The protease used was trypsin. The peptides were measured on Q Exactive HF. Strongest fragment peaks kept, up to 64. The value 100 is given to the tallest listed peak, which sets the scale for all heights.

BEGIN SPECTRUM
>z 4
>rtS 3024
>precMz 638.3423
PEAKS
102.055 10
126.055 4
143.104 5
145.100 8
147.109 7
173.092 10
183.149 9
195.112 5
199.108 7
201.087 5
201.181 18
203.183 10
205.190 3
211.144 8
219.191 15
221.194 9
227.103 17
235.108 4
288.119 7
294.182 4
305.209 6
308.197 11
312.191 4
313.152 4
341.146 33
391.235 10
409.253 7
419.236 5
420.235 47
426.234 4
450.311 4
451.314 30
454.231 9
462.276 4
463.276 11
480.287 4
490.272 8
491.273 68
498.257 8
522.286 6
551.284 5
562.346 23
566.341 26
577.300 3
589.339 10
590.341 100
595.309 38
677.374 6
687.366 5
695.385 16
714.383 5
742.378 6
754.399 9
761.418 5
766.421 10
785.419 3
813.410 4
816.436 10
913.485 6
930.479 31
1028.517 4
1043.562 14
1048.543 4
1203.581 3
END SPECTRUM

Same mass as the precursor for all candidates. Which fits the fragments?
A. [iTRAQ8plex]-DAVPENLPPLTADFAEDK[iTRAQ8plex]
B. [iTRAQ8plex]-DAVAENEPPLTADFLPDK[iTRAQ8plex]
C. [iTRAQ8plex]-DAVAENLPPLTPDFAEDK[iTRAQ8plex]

Answer: A
b and y ions that find a matching peak: 13 for A, 6 for B and 9 for C.

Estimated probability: 0.99
Fragment ions:
102.055	immonium E
173.092	internal-TA
183.149	internal-LP-CO
195.112	internal-PP
199.108	internal-PE-CO
201.087	internal-AE
211.144	internal-LP
227.103	internal-PE
288.119	internal-TAD
294.182	internal-PLT-H2O
305.209	cleaved tag
308.197	internal-LPP
312.191	internal-PLT
341.146	internal-PEN
420.235	b1
451.314	y1
454.231	internal-PENL
463.276	a2
491.273	b2
562.346	a3
566.341	y2
590.341	b3
595.309	internal-PPLTAD
677.374	y3-H2O
695.385	y3
754.399	y11^2+
766.421	y4
816.436	b5
913.485	y5
930.479	b6
1028.517	y6
1043.562	b7